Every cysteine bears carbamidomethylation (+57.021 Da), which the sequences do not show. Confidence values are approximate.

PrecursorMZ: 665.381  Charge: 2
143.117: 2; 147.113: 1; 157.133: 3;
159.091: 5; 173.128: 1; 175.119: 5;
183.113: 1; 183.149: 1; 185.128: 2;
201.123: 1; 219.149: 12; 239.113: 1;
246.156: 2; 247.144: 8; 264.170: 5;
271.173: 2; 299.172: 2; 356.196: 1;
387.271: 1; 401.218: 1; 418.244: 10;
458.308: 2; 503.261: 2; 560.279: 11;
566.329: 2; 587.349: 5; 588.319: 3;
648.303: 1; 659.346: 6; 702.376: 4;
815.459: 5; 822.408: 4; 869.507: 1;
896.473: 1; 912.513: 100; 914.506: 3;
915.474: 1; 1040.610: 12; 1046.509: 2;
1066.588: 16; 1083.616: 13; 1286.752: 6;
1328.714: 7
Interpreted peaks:
ion	m/z
internal AL-CO	157.13
y1	175.12
internal AL	185.13
a2	219.15
b2	247.14
internal VK[+43.0058]	271.17
y3	387.27
b3-NH3	401.22
b3	418.24
y4	458.31
y5	587.35
y6	702.38
y7	815.46
y8	912.51
y9-NH3	1066.59
y9	1083.62
Possible sequences:
  FVK[+43.0058]PLDEALVR - 0.90
Modified residues: carbamylation on K3
Chemical formula: C61H100N16O17
Calculated monoisotopic mass: 1328.7452 Da
Matched intensity: 69%
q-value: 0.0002
Protein match: 1-deoxy-D-xylulose-5-phosphate synthase (dxs, Q9KGU7)
Observed mass: 1328.747 Da
Order not shown by the fragments: F1-V2, L9-V10

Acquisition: Organism of origin: Pseudomonas aeruginosa BWHPSA046. The peptides come from proteins digested with trypsin. MS instrument: Q Exactive Plus. Charge deconvolution was applied to those fragments whose charge was readable.